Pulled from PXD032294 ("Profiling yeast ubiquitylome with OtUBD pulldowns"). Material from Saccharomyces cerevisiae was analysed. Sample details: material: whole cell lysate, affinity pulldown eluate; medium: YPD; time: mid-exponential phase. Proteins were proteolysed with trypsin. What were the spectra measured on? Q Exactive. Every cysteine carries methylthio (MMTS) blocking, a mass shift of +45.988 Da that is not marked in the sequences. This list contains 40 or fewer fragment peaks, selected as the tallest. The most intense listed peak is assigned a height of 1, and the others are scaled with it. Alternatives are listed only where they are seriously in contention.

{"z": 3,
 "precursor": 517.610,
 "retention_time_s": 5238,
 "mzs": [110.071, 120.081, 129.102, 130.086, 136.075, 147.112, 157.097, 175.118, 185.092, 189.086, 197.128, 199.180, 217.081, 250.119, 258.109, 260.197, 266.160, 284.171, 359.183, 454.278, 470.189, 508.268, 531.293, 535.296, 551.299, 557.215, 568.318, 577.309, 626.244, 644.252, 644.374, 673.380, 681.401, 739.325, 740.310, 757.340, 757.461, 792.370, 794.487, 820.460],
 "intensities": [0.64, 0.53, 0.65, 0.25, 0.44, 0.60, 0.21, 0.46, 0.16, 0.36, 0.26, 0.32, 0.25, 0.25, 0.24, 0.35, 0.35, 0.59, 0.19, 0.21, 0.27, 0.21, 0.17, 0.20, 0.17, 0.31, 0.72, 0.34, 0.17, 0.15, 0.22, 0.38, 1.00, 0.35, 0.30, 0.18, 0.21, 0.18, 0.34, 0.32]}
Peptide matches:
* SPENESLILNAVHK, near certain, 98%
Calculated monoisotopic mass: 1549.8100 Da | Matched intensity: 61% | Bond coverage: 9 of 13 | From protein: Cytoplasmic export protein 1 (CEX1, Q12453) | Position in protein: 52-65 | Protein's organism: Saccharomyces cerevisiae | Precursor neutral mass: 1549.808 Da
Fragment annotation:
110.071 imm H
129.102 y1-H2O
130.086 y1-NH3
147.112 y1
157.097 a2
185.092 b2
189.086 internal ES-CO
217.081 internal ES
266.160 y2-H2O
284.171 y2
454.278 y4
470.189 internal PENE
551.299 y5-NH3
557.215 b5
568.318 y5
626.244 b6-H2O
644.252 b6
681.401 y6
739.325 b7-H2O
740.310 b7-NH3
757.340 b7
794.487 y7